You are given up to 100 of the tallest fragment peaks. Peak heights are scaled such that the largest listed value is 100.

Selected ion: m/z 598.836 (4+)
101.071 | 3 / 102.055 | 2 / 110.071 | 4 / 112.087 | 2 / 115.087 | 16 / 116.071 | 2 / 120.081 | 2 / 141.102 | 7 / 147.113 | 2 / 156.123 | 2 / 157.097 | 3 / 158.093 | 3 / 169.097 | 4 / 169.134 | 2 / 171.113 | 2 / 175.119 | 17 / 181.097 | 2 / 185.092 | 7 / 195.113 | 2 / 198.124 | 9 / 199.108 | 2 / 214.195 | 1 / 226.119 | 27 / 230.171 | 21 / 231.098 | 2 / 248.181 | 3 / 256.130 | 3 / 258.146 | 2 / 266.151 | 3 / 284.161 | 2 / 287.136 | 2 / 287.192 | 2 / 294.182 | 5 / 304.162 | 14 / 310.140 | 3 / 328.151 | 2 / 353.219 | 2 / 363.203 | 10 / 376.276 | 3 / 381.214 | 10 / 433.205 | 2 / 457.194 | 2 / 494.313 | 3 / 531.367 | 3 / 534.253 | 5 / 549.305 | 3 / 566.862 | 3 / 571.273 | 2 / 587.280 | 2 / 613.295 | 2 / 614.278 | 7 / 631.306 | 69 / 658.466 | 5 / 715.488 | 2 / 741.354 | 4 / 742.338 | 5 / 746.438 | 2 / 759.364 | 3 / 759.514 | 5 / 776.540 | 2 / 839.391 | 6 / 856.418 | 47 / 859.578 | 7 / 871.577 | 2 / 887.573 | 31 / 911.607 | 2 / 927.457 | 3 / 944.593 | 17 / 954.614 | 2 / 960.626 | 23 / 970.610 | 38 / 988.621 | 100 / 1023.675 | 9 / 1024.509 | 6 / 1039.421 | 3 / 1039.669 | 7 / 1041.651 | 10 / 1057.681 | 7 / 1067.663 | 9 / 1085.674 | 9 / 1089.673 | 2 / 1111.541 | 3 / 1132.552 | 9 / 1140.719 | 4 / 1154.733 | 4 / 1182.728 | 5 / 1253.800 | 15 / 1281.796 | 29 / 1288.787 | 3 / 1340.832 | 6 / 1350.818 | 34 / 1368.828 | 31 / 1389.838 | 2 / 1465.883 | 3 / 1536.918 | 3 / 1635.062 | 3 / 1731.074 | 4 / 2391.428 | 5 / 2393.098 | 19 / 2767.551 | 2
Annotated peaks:
  101.07 Imm-Q
  102.06 Imm-E
  112.09 Imm-R-NH3
  141.10 int. PA-CO
  157.10 int. SP-CO
  158.09 y1-NH3+
  169.10 int. PA
  171.11 int. TP-CO
  175.12 y1+
  181.10 int. TP-H2O
  185.09 int. SP
  195.11 int. PP
  198.12 int. PQ-CO
  199.11 int. TP
  226.12 int. PQ
  230.17 tag ion
  231.10 int. TE
  256.13 int. SPA
  266.15 int. PAP
  284.16 int. PVS
  287.14 y2-NH3+
  294.18 int. PPV
  304.16 y2+
  310.14 int. PTE-H2O
  328.15 int. PTE
  381.21 int. PPVS
  433.21 y3+
  457.19 int. PTEE
  534.25 y4+
  549.31 int. PPVSPA
  613.30 y5-H2O+
  614.28 y5-NH3+
  631.31 y5+
  658.47 b2+
  741.35 y6-H2O+
  742.34 y6-NH3+
  759.36 y6+
  759.51 b3+
  839.39 y7-NH3+
  856.42 y7+
  859.58 a4+
  887.57 b4+
  927.46 y8+
  960.63 a5+
  970.61 b5-H2O+
  988.62 b5+
  1024.51 y9+
  1057.68 a6+
  1067.66 b6-H2O+
  1085.67 b6+
  1111.54 y10+
  1154.73 a7+
  1182.73 b7+
  1253.80 a8+
  1281.80 b8+
  1340.83 a9+
  1350.82 b9-H2O+
  1368.83 b9+
  1465.88 b10+
  1536.92 b11+
Interpretation: [+229.1629]-AK[+229.1629]TQTPPVSPAPQPTEER, probability 0.99
Modifications: a TMT 6/10/11-plex tag on the N-terminus and a TMT 6/10/11-plex tag on K2 | Bond coverage: 16 of 17 | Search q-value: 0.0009 | Protein's organism: Homo sapiens | Precursor neutral mass: 2391.315 Da

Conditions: Sample organism: Homo sapiens. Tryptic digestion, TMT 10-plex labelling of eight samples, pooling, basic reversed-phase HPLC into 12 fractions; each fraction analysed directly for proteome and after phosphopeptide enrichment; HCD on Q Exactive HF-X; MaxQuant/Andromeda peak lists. The sample: strain: iPSC line with NKX2-1 GFP and SFTPC tdTomato reporters; material: iPSC-derived alveolar epithelial type 2 cells; genotype: doxycycline-inducible KRAS G12D in AAVS1; extract: whole proteome; tmt mix: doxycycline vs vehicle. Protein cleavage by trypsin. What were the spectra measured on? Q Exactive HF-X. These are deconvoluted peaks, so an ion of higher charge, the precursor included, can appear at its 1+ m/z.